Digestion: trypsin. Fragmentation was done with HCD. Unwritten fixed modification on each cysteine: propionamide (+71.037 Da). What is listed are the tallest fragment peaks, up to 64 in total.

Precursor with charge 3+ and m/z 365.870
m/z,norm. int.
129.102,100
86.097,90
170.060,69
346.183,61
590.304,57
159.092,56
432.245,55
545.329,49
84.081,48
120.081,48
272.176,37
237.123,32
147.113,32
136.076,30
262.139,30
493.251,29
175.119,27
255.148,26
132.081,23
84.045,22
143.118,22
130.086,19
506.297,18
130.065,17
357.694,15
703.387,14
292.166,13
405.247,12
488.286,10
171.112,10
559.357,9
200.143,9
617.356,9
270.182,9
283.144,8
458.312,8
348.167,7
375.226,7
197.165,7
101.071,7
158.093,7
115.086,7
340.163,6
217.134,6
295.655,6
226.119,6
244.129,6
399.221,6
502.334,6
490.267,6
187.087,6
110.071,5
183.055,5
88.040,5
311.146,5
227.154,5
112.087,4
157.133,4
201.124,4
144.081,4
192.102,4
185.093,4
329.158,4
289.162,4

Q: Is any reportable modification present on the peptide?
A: No, there is none to report.

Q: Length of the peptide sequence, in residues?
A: Peptide length = 9 residues.

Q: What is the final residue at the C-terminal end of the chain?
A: It is arginine (R).

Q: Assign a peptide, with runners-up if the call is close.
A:
1) TYKLPFGNR [confident, 99%]

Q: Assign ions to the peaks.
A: 86.10 is Imm-L/I | 346.18 is y3 | 590.30 is y5 | 84.08 is Imm-K-NH3 | 120.08 is Imm-F | 237.12 is a2 | 136.08 is Imm-Y | 493.25 is y4 | 175.12 is y1 | 506.30 is b4 | 703.39 is y6 | 405.25 is int(YKL) | 488.29 is b4-H2O | 158.09 is y1-NH3 | 295.66 is y5++ | 112.09 is Imm-R-NH3 | 329.16 is y3-NH3 | 289.16 is y2

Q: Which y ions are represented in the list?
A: y1, y2, y3, y4, y5 and y6.

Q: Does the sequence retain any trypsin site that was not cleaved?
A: Yes: after K3 (1 in all).